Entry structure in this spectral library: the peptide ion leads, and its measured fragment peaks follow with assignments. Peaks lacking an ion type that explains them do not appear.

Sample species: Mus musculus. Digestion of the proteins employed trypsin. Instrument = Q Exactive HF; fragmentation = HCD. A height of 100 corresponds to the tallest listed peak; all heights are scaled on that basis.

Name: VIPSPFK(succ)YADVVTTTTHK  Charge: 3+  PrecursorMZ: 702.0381
```text
1235.623 = 11 y11
1072.556 = 10 y10
1001.528 = 10 y9
946.480 = 6 y16^2
886.503 = 9 y8
854.433 = 10 y14^2
822.366 = 6 PFK(succ)YAD internal
820.387 = 10 PSPFK(succ)Y internal
787.429 = 26 y7
688.362 = 46 y6
670.349 = 5 y6-18
657.324 = 24 PSPFK(succ) internal
636.301 = 5 PFK(succ)Y internal
587.315 = 19 y5
560.267 = 5 SPFK(succ) internal
486.266 = 11 y4
473.240 = 20 PFK(succ) internal
429.210 = 8 PSPF internal
385.218 = 11 y3
350.133 = 13 YAD internal
344.684 = 5 y6^2
284.171 = 16 y2
266.161 = 8 y2-18
245.128 = 7 PF internal
217.134 = 11 PF-28 internal
213.159 = 30 b2
201.123 = 12 VT internal
187.071 = 5 AD internal
185.165 = 100 a2
185.092 = 16 PS internal
173.128 = 5 VT-28 internal
167.081 = 6 PS-18 internal
157.097 = 16 PS-28 internal
147.112 = 13 y1
136.075 = 52 imm(Y)
130.086 = 7 y1-17
129.102 = 18 y1-18
120.081 = 29 imm(F)
110.071 = 29 imm(H)
```
Estimated probability: 0.99

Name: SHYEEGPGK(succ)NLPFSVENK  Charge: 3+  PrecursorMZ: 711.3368
```text
1085.447 = 7 b9
1047.540 = 8 y9
857.349 = 12 b8
820.419 = 100 y7
803.393 = 7 y7-17
802.405 = 5 y7-18
723.365 = 17 y6
703.267 = 20 b6
657.291 = 6 b11^2 13C
656.793 = 6 b11^2
646.245 = 20 b5
576.298 = 29 y5
560.273 = 15 PFSVE internal
543.232 = 11 b9^2
534.223 = 6 b9-18^2
517.202 = 18 b4
497.236 = 10 PGK(succ)N internal
489.268 = 11 y4
431.227 = 6 PFSV internal
410.713 = 20 y7^2
390.197 = 20 y3
388.160 = 25 b3
372.186 = 17 y3-18
343.162 = 11 K(succ)N internal
332.160 = 20 PFS internal
314.148 = 13 PFS-18 internal
261.155 = 31 y2
245.129 = 16 PF internal
244.129 = 7 y2-17
228.133 = 5 NL internal
225.098 = 76 b2
217.133 = 21 PF-28 internal
200.139 = 13 NL-28 internal
187.108 = 6 SV internal
159.112 = 5 SV-28 internal
147.113 = 14 y1
136.076 = 20 imm(Y)
130.086 = 8 y1-17
129.102 = 31 y1-18
120.081 = 18 imm(F)
110.071 = 26 imm(H)
```
Estimated probability: 0.99

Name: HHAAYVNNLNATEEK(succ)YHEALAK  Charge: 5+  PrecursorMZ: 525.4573
```text
1188.580 = 9 y9
907.412 = 12 b8
831.437 = 20 y7
802.378 = 11 y13^2
793.371 = 44 b7
736.361 = 9 y18^3
710.346 = 17 y11^2 13C
709.845 = 11 y11^2
679.331 = 53 b6
668.372 = 26 y6
659.318 = 21 y10^2
650.314 = 16 y10-18^2
594.797 = 13 y9^2
580.263 = 97 b5
552.266 = 16 a5
531.312 = 17 y5
454.212 = 59 b8^2
445.700 = 14 b8-17^2
417.199 = 68 b4
402.270 = 22 y4
397.190 = 56 b7^2
346.163 = 13 b3
340.167 = 18 b6^2
331.234 = 15 y3
328.153 = 22 b3-18
290.634 = 14 b5^2
275.124 = 50 b2
257.112 = 20 b2-18
231.098 = 14 TE internal
229.094 = 40 NN internal
228.133 = 10 NL internal
218.149 = 48 y2
214.119 = 13 VN internal
203.103 = 12 TE-28 internal
200.139 = 17 y2-18
186.087 = 15 NA internal
173.092 = 9 AT internal
158.092 = 24 NA-28 internal
147.113 = 57 y1
136.076 = 100 imm(Y)
130.086 = 32 y1-17
129.102 = 56 y1-18
110.072 = 34 imm(H)
102.055 = 17 imm(E)
```
Estimated probability: 0.99